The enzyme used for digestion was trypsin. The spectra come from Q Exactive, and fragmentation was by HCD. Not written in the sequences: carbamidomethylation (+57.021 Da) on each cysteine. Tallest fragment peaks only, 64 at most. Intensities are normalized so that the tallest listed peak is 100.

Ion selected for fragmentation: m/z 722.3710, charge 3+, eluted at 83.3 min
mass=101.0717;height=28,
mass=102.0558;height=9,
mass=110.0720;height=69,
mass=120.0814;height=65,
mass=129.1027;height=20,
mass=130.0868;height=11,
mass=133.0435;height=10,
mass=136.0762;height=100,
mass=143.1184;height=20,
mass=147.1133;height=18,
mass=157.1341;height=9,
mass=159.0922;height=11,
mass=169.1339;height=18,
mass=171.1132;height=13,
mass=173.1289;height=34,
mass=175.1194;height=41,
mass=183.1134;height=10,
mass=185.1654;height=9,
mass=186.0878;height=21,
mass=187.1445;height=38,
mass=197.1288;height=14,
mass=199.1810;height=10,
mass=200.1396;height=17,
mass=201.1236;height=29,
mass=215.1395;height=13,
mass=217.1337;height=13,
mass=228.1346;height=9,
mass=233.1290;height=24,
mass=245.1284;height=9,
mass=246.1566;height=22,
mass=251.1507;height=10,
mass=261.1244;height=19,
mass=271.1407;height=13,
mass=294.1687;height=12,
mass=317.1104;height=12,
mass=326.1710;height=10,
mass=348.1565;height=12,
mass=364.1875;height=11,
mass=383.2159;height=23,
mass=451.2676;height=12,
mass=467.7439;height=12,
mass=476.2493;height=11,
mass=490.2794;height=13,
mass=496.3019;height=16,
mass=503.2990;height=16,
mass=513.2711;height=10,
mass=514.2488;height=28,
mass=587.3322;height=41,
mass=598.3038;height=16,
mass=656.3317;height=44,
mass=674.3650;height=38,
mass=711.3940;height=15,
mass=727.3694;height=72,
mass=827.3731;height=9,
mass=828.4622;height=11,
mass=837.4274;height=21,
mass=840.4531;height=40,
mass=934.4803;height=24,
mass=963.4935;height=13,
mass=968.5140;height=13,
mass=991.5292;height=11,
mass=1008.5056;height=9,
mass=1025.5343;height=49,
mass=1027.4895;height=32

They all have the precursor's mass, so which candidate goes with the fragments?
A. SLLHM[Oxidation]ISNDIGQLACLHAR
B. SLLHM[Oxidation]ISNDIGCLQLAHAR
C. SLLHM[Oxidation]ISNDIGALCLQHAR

The peptide is SLLHM[Oxidation]ISNDIGQLACLHAR (A). Matched b and y ions stand at 17 for A, 12 for B and 12 for C.

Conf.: 0.99
Fragment matches: 101.0717 Q immonium; 110.0720 H immonium; 133.0435 C(cam) immonium; 143.1184 internal IG-28; 171.1132 internal IG; 173.1289 a2; 175.1194 y1; 183.1134 b2-18; 186.0878 internal GQ; 201.1236 b2; 217.1337 b4-18(2+); 246.1566 y2; 251.1507 internal LH; 317.1104 internal SND; 364.1875 y6(2+); 383.2159 y3; 451.2676 b4; 476.2493 y8-17(2+); 496.3019 y4; 513.2711 y9(2+); 514.2488 b9(2+); 598.3038 b5; 656.3317 y5; 711.3940 b6; 727.3694 y6; 840.4531 y7; 963.4935 b9-64; 968.5140 y8; 1008.5056 y9-17; 1025.5343 y9; 1027.4895 b9